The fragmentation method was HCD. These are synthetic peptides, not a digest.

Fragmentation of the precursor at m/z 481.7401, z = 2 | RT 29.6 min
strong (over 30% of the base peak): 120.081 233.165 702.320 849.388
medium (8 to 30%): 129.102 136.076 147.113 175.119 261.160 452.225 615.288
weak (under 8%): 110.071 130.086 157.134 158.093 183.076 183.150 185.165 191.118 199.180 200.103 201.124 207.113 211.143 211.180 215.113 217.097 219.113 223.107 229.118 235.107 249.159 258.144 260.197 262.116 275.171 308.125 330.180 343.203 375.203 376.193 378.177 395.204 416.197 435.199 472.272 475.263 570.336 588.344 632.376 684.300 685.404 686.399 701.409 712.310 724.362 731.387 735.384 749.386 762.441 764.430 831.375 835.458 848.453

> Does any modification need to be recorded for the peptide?
No, nothing to report.

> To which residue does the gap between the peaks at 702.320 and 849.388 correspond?
gap=147.068; residue=phenylalanine (F); residue mass=147.068

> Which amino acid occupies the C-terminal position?
Arginine (R)

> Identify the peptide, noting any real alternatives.
IFSYGYGR
Chance of being right: 99%

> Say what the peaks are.
120.081 is immonium F | 136.076 is immonium Y | 158.093 is y1-NH3 | 175.119 is y1 | 207.113 is internal FS-CO | 215.113 is y2-NH3 | 217.097 is internal FS-H2O | 233.165 is a2 | 235.107 is internal FS | 261.160 is b2 | 308.125 is internal SYG | 330.180 is b3-H2O | 378.177 is y3-NH3 | 395.204 is y3 | 416.197 is y7-H2O++ | 435.199 is y4-NH3 | 452.225 is y4 | 615.288 is y5 | 702.320 is y6 | 831.375 is y7-H2O | 849.388 is y7

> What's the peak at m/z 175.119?
Ion: y1. m/z: 175.119. Corresponds to the last residue (R), charge 1+.

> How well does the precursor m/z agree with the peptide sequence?
That is an error of -0.1 ppm, since the calculated m/z is 481.7402.

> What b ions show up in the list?
b2.